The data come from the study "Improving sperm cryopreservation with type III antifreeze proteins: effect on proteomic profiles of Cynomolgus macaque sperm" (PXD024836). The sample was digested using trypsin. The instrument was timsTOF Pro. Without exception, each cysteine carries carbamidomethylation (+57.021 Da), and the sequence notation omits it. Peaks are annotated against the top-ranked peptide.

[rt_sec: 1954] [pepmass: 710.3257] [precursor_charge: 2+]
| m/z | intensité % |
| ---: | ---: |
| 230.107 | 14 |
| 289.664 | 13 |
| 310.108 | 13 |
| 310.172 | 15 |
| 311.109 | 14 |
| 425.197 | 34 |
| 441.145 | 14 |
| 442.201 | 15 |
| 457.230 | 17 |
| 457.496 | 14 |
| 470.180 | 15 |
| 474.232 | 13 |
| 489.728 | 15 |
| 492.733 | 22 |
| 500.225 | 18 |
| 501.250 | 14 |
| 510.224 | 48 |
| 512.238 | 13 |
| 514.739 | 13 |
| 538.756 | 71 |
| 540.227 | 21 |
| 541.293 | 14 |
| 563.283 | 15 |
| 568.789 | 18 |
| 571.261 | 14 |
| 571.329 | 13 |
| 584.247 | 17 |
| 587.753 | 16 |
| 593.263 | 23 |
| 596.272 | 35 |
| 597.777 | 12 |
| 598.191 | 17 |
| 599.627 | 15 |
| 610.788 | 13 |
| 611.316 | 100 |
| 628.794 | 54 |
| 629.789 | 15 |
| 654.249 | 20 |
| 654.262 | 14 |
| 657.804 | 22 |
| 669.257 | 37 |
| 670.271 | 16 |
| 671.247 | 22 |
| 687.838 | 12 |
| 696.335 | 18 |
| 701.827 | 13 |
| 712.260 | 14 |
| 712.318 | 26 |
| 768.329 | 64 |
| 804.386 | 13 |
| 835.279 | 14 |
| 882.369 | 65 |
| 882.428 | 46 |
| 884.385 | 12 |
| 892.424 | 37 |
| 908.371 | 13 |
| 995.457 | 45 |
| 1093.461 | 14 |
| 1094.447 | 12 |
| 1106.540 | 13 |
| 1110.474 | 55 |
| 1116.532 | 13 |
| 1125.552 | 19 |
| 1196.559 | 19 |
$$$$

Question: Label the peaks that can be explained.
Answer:
310.172 → y2 +KY
425.197 → y3 +D
882.428 → y7
538.756 → y9^2 +GH
596.272 → y10^2 +D
669.257 → b6
768.329 → b7 +V
882.369 → b8 +N
995.457 → b9 +L
1110.474 → b10 +D
587.753 → y10-NH3^2
1093.461 → b10-NH3
610.788 → b11-H2O^2
310.108 → internal-DGH

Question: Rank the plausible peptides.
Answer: DIDGHMVNLDKY
Assignment confidence: confident